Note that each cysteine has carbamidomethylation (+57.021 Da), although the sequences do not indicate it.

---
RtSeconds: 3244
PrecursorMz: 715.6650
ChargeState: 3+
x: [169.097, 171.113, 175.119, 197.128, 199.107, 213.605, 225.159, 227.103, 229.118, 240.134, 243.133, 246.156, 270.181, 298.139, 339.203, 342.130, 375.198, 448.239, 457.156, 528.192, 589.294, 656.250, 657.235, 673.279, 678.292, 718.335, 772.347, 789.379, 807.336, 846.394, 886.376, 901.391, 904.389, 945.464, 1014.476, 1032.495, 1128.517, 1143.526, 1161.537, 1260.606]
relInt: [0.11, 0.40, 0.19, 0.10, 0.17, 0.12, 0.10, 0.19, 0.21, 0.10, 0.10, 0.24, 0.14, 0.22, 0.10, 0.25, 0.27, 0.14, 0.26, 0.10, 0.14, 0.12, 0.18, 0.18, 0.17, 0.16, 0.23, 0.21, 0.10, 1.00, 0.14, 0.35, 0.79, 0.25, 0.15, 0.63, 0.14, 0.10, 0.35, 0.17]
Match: KDDAENVEINIPEDDAETK
Confidence: 0.99
Modifications: none
Chemical formula: C88H141N23O39
Mass error: -1.2 ppm
Matched intensity: 38%
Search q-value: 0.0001
Protein match: Small glutamine-rich tetratricopeptide repeat-containing protein 2 (SGT2, Q12118)
Location: 81-99
Observed mass: 2143.973 Da
Order not shown by the fragments: K1-N6, A16-K19
What each peak is: 448.239 [y4]; 678.292 [y6]; 807.336 [y7]; 904.389 [y8]; 673.279 [b6]; 772.347 [b7]; 901.391 [b8]; 1014.476 [b9]; 1128.517 [b10]; 886.376 [y8-H2O]; 227.103 [b2-NH3]; 342.130 [b3-NH3]; 656.250 [b6-NH3]; 457.156 [PEDD internal]; 528.192 [PEDDA internal]; 657.235 [PEDDAE internal]

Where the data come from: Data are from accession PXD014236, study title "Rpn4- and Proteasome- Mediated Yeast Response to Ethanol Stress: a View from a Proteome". Sample: Saccharomyces cerevisiae. The sample: medium: YPD. Digested with trypsin. Instrument of acquisition: Q Exactive HF.